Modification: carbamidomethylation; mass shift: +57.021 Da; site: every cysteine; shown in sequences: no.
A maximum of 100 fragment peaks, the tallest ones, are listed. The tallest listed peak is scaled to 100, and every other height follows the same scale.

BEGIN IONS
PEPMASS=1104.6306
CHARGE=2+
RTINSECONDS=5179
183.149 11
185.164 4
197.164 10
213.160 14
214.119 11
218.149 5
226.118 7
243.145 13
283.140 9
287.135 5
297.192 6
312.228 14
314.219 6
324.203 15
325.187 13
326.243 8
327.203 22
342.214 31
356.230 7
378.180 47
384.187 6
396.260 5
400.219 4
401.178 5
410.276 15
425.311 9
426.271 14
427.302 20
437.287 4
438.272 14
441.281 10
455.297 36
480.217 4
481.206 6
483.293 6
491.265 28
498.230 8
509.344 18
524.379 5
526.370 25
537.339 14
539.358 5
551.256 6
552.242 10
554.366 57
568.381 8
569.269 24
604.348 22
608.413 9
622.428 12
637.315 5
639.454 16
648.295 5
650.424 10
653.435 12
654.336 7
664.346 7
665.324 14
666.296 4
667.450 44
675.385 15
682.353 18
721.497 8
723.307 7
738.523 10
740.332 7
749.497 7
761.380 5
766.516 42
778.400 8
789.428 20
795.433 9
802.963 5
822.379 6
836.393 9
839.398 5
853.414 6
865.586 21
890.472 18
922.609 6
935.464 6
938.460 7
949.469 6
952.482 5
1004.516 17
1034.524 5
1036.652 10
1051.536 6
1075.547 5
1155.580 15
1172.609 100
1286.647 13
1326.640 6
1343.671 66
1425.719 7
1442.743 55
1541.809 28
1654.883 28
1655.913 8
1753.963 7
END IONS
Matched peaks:
y11 1172.609
y13 1343.671
b5 554.366
y14 1442.743
y3 378.180
b6 667.450
b7 766.516
b4 455.297
b3 342.214
y15 1541.809
y16 1654.883
y4 491.265
a5 526.370
PANTNA internal 569.269
NVL internal 327.203
y5 604.348
b8 865.586
y7 789.428
a4 427.302
y8 890.472
y9 1004.516
a6 639.454
y6 675.385
b3-H2O 324.203
y11-NH3 1155.580
b4-NH3 438.272
b5-NH3 537.339
NVLV internal 426.271
VLV internal 312.228
VL internal 213.160
b2 243.145
b3-NH3 325.187
y12 1286.647
NV internal 214.119
a7 738.523
b6-NH3 650.424
b10 1036.652
VLVL internal 425.311
NPA internal 283.140
LVL internal 326.243
PANTN internal 498.230
b2-NH3 226.118
y17 1753.963
y14-NH3 1425.719
b7-NH3 749.497
a3 314.219
b9 922.609
y13-NH3 1326.640
PANT internal 384.187
ANTN internal 401.178
b16^2 802.963
y10 1075.547
ANT internal 287.135
y2 218.149
b4-H2O 437.287
VL-CO internal 185.164
TNAL internal 400.219
Peptide: KNVLVLVVGNPANTNALICAK
Confidence: 0.99
Mods: only the fixed ones
Calculated monoisotopic mass: 2207.2460 Da
Precursor error: +0.3 ppm
Observed mass: 2207.247 Da
Order taken from the database: K1-N2, A20-K21

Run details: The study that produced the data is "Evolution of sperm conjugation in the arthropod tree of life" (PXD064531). Conditions of this sample: organism: Cuerna striata; material: spermatostyles (pooled from several males); extract: SDS-PAGE gel slice, in-gel tryptic digest; fraction: gel slice 3. The protease used was trypsin. The experiment used Orbitrap Fusion Lumos as its mass spectrometer.